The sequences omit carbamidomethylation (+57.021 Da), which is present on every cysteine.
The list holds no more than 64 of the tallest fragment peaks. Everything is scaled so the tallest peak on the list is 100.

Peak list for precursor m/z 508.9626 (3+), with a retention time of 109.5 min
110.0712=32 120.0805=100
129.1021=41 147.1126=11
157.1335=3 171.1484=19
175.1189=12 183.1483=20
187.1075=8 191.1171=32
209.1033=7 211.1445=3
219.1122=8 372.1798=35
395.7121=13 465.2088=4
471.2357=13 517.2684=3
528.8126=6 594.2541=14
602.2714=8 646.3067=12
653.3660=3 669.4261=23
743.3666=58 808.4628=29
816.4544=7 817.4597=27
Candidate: GGIKTVIIPEENVR, 0.90
Elemental formula: C67H117N19O21 | Calculated mass: 1523.8671 Da | Explained intensity: 20% | Cleavages seen: 5 of 13 | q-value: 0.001 | From protein: Lon protease (lon-II, Q88KI8) | Position in protein: 724-737 | Observed mass: 1523.866 Da | Residues the ladder does not order: G1-I7, E11-V13
Ions assigned: 743.3666 is y6; 669.4261 is b7; 646.3067 is y5; 175.1189 is y1; 517.2684 is y4

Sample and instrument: In terms of species, the sample is from Pseudomonas putida KT2440. The study asks how loss of the tRNA pseudouridine synthases TruA or RluA changes the proteome of Pseudomonas putida, in relation to an elevated mutation frequency. Wild-type, truA deletion and rluA deletion strains were grown in three independent cultures each to mid-log phase and compared by label-free whole-cell proteomics. Sample conditions: strain: PaW85 (KT2440 isogenic); material: whole cells; genotype: rluA deletion; medium: M9 glucose + casamino acids; time: mid-log phase. For digestion, trypsin was used. Instrument of acquisition: LTQ Orbitrap XL.